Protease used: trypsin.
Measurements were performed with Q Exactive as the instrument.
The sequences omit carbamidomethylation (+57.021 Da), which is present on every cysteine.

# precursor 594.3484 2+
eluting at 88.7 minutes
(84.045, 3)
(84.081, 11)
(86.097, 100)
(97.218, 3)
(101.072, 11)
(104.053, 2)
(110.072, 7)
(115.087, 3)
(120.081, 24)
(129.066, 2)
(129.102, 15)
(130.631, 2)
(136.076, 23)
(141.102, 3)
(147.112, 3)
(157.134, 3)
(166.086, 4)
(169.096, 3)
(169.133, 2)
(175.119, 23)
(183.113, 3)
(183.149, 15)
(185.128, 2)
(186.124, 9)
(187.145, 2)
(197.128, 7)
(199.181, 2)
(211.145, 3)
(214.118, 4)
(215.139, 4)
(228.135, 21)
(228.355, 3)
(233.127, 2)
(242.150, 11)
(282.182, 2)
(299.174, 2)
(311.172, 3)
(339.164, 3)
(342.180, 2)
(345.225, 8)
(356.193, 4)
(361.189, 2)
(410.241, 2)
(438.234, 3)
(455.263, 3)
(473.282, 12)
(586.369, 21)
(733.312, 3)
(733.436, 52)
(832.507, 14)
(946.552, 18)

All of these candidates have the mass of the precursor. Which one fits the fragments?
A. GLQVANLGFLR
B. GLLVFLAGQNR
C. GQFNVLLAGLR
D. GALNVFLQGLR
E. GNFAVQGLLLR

D
b and y ions with a match: 2 for A, 1 for B, 2 for C, 11 for D and 1 for E.

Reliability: high, 99%
What each peak is: {"imm Q-NH3": 84.045, "imm L/I": 86.097, "a2": 101.072, "imm F": 120.081, "b2": 129.066, "int AL-CO": 157.134, "y1": 175.119, "int AL": 185.128, "int NV-CO": 186.124, "int NV": 214.118, "int LN": 228.135, "b3": 242.150, "int ALN": 299.174, "b4-NH3": 339.164, "y3": 345.225, "b4": 356.193, "int NVF": 361.189, "b5-NH3": 438.234, "b5": 455.263, "y4": 473.282, "y5": 586.369, "y6": 733.436, "y7": 832.507, "y8": 946.552}